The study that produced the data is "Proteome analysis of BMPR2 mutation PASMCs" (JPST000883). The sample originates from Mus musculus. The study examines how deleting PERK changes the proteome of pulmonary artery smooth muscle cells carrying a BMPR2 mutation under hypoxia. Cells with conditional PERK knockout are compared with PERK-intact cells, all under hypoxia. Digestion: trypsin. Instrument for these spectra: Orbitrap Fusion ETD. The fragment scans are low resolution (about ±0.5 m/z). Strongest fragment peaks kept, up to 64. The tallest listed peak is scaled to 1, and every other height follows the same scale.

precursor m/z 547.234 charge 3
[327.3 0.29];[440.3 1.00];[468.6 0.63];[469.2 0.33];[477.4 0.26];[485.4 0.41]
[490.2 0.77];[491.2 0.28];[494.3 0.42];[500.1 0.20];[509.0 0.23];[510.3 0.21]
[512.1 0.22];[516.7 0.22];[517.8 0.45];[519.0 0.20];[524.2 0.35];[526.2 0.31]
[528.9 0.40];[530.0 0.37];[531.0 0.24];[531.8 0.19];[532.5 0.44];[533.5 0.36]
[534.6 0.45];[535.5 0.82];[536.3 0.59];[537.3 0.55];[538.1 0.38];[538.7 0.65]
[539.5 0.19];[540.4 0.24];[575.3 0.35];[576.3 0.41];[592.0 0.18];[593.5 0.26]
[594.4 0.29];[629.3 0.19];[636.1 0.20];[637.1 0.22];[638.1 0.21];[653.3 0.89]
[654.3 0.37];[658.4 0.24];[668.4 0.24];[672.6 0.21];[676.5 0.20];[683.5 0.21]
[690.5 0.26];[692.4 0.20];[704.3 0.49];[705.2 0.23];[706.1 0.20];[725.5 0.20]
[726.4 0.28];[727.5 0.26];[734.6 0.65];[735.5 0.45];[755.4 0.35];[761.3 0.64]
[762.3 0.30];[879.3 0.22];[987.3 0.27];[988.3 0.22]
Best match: WMEQEGPEYWER, probability 0.99
Mods: none
Chemical formula: C74H98N18O23S
Share of listed intensity explained: 34%
Bonds covered: 5 of 11
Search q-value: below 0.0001
Measured neutral mass: 1638.680 Da
Residues the ladder does not order: W1-Q4, P7-E8, W10-R12
Fragment matches: 490.2 (y3); 653.3 (y4); 327.3 (y4++); 879.3 (y6); 440.3 (y6++); 468.6 (y7++); 575.3 (b4); 704.3 (b5); 761.3 (b6); 987.3 (b8); 494.3 (b8++); 485.4 (b8-H2O++); 491.2 (y3 M+1); 654.3 (y4 M+1); 705.2 (b5 M+1); 762.3 (b6 M+1)